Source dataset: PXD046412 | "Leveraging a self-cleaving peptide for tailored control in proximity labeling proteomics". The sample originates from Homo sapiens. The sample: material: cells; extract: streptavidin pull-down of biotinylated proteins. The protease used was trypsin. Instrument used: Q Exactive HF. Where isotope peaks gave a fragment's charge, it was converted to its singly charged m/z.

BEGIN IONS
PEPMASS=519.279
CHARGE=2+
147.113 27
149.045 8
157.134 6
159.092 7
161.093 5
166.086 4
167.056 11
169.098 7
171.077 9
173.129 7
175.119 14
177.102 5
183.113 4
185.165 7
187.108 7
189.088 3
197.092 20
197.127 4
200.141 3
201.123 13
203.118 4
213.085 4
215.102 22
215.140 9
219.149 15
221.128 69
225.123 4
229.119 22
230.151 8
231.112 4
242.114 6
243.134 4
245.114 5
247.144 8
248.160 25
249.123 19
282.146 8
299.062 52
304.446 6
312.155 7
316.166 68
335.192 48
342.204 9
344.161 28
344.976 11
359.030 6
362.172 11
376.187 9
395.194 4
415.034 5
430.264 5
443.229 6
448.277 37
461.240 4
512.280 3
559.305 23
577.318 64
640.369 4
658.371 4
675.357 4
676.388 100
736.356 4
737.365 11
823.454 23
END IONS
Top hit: [+42.0106]-ATFVELSTK
Match confidence: confident
Competing matches: n/a
Modified residues: acetylation on the N-terminus | Formula: C47H76N10O16 | Theoretical neutral mass: 1036.5441 Da | Explained intensity: 70% | Measured neutral mass: 1036.543 Da
Marked peaks:
y1	147.113
int(ST-CO)	161.093
int(ST-H2O)	171.077
int(LS-CO)	173.129
int(LS-H2O)	183.113
a2	187.108
int(ST)	189.088
b2-H2O	197.092
int(LS)	201.123
b2	215.102
int(EL-CO)	215.140
int(FV-CO)	219.149
int(TF-CO)	221.128
int(EL-H2O)	225.123
int(VE)	229.119
y2-H2O	230.151
int(TF-H2O)	231.112
int(EL)	243.134
int(FV)	247.144
y2	248.160
int(TF)	249.123
y3	335.192
int(VEL)	342.204
b3-H2O	344.161
b3	362.172
int(FVE)	376.187
y4-H2O	430.264
b4-H2O	443.229
y4	448.277
b4	461.240
y5-H2O	559.305
y5	577.318
y6-H2O	658.371
y6	676.388
y7	823.454